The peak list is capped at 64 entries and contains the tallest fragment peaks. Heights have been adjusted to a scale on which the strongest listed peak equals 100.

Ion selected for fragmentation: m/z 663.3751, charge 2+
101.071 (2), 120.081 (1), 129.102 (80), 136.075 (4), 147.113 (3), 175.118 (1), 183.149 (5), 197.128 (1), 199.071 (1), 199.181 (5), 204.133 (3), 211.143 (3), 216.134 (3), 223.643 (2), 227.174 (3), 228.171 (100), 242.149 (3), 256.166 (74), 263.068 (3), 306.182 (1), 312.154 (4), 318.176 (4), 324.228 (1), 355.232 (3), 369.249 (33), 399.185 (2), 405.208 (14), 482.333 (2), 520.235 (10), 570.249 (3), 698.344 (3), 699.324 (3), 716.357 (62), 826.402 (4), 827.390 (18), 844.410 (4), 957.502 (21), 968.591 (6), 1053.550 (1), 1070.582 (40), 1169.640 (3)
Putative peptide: [Carbamidomethyl]-VVIIQPVDSGNK, probability 0.70 / something unlisted, probability 0.30
Neutral mass: 1324.736 Da
What each peak is:
Imm-Q: 101.071
a(1): 129.102
y(1): 147.113
int(PV): 197.128
int(II-CO): 199.181
int(II): 227.174
a(2): 228.171
int(IQ): 242.149
b(2): 256.166
int(PVD): 312.154
y(3): 318.176
int(IIQ): 355.232
b(3): 369.249
int(PVDS): 399.185
y(4): 405.208
b(4): 482.333
y(5): 520.235
int(PVDSGN): 570.249
y(7)-H2O: 698.344
y(7)-NH3: 699.324
y(7): 716.357
y(8)-H2O: 826.402
y(8)-NH3: 827.390
y(8): 844.410
y(9): 957.502
y(10)-NH3: 1053.550
y(10): 1070.582

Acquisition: Organism of origin: Verticillium dahliae JR2. Sample details: strain: JR2; material: mycelium; medium: simulated xylem medium; time: 2 days; extract: GFP pull-down eluate. Digestion protease: trypsin. Data were collected on Q Exactive HF. Fragment m/z values are singly charged equivalents where a charge could be assigned, and as recorded otherwise.